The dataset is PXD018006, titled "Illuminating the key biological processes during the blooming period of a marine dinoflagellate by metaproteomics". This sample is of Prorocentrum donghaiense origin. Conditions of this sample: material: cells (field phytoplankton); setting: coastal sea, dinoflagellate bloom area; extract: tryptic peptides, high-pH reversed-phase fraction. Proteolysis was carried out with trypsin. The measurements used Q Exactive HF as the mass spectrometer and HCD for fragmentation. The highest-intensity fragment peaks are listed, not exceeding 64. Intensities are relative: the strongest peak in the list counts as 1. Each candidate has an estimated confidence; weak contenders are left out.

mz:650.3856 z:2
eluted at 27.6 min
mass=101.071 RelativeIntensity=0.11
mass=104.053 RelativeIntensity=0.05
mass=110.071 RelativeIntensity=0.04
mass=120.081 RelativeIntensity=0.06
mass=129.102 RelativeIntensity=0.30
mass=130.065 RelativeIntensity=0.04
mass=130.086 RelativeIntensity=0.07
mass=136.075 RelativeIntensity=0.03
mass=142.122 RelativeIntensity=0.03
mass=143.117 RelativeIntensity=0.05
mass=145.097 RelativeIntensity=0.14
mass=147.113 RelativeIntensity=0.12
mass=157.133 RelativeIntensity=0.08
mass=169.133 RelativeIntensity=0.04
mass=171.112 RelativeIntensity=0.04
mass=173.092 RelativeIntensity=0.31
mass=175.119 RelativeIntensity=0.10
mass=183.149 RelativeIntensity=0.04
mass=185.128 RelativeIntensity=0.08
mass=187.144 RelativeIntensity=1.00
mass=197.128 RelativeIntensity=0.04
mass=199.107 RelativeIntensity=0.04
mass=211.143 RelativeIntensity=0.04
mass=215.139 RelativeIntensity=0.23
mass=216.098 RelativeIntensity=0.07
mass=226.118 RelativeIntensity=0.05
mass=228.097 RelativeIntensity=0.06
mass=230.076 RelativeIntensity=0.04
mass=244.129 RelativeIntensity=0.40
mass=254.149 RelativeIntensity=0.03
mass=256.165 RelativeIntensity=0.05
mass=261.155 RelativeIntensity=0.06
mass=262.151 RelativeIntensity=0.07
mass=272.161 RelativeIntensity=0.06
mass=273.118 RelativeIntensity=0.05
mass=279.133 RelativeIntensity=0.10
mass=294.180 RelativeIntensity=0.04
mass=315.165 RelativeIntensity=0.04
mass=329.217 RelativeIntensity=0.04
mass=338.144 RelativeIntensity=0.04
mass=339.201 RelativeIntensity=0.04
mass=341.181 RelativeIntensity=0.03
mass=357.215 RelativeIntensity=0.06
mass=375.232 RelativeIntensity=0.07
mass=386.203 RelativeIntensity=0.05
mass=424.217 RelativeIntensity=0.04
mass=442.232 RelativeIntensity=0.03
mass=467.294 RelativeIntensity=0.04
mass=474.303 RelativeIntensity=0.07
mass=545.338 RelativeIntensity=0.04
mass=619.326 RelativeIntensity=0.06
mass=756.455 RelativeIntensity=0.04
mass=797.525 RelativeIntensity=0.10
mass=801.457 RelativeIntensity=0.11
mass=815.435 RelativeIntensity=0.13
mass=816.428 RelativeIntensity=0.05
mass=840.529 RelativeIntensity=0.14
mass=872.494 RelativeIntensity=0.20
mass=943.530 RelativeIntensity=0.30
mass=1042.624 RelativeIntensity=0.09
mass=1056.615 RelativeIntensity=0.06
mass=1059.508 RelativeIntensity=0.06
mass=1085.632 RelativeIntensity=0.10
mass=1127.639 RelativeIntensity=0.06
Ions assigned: y1 +K = 147.113 | y2 +N = 261.155 | y4 +K(carb)I = 545.338 | y7 +PVV = 840.529 | y10 +GST = 1085.632 | b2 +TI = 215.139 | b3 +G = 272.161 | y1-H2O = 129.102 | y1-NH3 = 130.086 | y2-NH3 = 244.129 | y3-NH3 = 357.215 | b2-H2O = 197.128 | b3-H2O = 254.149 | b4-H2O = 341.181 | b5-H2O = 442.232 | a2 = 187.144 | internal PVVK(carb) = 467.294
Top hit: TIGSTPVVK(carb)INK (0.90)
PTMs: carbamylation on K9; Elemental formula: C57H102N16O18; Theoretical neutral mass: 1298.7558 Da; Share of listed intensity explained: 44%; Order not fixed by the main ion series: T1-I2, S4-T5, P6-V8, K9-I10